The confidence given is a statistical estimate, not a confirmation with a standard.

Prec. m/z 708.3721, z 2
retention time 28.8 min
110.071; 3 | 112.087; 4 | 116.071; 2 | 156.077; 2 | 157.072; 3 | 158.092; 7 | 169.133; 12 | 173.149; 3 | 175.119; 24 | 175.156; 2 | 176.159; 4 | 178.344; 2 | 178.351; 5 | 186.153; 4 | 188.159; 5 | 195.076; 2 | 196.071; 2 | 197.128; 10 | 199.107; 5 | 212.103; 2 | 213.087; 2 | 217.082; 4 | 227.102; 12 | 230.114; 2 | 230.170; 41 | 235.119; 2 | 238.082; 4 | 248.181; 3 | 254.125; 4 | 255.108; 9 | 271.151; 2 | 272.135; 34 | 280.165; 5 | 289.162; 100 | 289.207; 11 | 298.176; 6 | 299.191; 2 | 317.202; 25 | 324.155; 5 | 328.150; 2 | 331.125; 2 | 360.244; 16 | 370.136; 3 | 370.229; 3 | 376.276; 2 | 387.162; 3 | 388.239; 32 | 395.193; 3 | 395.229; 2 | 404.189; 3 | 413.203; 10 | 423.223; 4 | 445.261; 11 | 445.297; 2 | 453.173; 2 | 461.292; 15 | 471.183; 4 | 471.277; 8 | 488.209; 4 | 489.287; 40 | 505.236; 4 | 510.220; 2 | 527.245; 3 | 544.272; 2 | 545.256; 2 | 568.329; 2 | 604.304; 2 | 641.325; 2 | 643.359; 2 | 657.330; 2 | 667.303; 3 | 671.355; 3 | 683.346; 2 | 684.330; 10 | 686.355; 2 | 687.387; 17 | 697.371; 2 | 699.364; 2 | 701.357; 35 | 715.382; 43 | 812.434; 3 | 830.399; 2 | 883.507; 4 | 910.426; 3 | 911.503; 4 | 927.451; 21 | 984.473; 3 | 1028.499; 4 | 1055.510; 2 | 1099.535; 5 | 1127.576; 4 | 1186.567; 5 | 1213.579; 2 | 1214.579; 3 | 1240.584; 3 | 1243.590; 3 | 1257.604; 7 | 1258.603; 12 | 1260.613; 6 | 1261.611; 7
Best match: [TMT6plex]-SATPEPVTDNR
Certainty: confident
Mods: a TMT 6/10/11-plex tag on the N-terminus | Chemical formula: C56[13C]4H99N16[15N]O22 | Theoretical neutral mass: 1414.7255 Da | Precursor mass error: +2.9 ppm | Matched intensity: 79% | Bonds covered: 10 of 10 | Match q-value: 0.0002 | Measured neutral mass: 1414.730 Da | Residues whose order the peaks leave open: none
Fragment ions: y2 at 289.16 | b5 at 715.38 | whole tag at 230.17 | b3 at 489.29 | y6 at 701.36 | y2-NH3 at 272.14 | b2 at 388.24 | b1 at 317.20 | y1 at 175.12 | y8 at 927.45 | a5 at 687.39 | a2 at 360.24 | a3 at 461.29 | PV-CO internal at 169.13 | PE internal at 227.10 | a1 at 289.21 | PV internal at 197.13 | PVTD internal at 413.20 | y6-NH3 at 684.33 | b3-H2O at 471.28 | y1-NH3 at 158.09 | PVT internal at 298.18 | PEP internal at 324.16 | TP internal at 199.11 | PVT-H2O internal at 280.17 | y10 at 1099.54 | b9 at 1127.58 | y4-NH3 at 488.21 | a7 at 883.51 | y4 at 505.24 | y9 at 1028.50 | TD internal at 217.08 | R-NH3 immonium at 112.09 | b7 at 911.50 | PEPV internal at 423.22 | y3-NH3 at 387.16 | y3 at 404.19 | PVTDN internal at 527.25 | y8-NH3 at 910.43 | b2-H2O at 370.23 | b6 at 812.43 | parent-H2O^2 at 699.36 | b5-H2O at 697.37 | TDN internal at 331.13 | y2-H2O at 271.15 | y5 at 604.30 | y6-H2O at 683.35 | b4-H2O at 568.33 | TPE internal at 328.15 | y7 at 830.40

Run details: Organisms in this study: Homo sapiens and Mus musculus. Proteins were cut into peptides with trypsin. Acquired on LTQ Orbitrap with HCD.